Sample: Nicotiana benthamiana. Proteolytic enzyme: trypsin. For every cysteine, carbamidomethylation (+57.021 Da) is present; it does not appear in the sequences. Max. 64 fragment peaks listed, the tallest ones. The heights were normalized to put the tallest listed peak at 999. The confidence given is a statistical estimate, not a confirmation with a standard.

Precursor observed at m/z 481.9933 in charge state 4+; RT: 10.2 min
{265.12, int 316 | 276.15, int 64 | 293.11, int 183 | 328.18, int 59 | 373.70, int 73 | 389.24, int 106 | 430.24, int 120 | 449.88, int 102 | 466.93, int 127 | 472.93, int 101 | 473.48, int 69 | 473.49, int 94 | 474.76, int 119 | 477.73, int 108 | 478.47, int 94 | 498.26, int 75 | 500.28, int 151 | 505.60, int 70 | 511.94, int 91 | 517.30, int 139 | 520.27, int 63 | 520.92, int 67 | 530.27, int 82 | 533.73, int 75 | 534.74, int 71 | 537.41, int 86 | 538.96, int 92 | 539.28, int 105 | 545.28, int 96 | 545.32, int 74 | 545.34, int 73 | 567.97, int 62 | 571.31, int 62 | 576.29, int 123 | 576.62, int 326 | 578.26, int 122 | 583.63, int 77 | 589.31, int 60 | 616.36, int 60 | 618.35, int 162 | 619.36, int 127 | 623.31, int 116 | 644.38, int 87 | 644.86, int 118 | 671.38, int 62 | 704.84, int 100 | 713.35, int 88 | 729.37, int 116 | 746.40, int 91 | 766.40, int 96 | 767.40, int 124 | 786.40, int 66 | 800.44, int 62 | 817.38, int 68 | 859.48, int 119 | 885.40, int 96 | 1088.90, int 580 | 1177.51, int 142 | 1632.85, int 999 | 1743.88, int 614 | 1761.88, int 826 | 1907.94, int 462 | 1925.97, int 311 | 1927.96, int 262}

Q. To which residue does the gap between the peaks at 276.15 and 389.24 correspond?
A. gap=113.09; residue=leucine or isoleucine (L/I); residue mass=113.08

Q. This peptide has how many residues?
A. Length: 16 residues.

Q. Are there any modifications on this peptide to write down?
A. No.

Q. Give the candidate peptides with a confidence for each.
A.
1. YETDEGKKDIQTQLEK: 0.99

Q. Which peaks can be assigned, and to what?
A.
265.12 a2
276.15 y2
293.11 b2
389.24 y3
430.24 y7 2+
472.93 y12 3+
477.73 parent-NH3 4+
500.28 y4-NH3
517.30 y4
533.73 b9 2+
618.35 y5
644.38 y11 2+
704.84 b12 2+
729.37 y6-NH3
746.40 y6
766.40 y13 2+
859.48 y7
1632.85 y14
1743.88 y15-H2O
1761.88 y15

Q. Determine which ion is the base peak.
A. m/z 1632.85 is due to y14, that is, the last 14 residues (TDEGKKDIQTQLEK), charge 1+.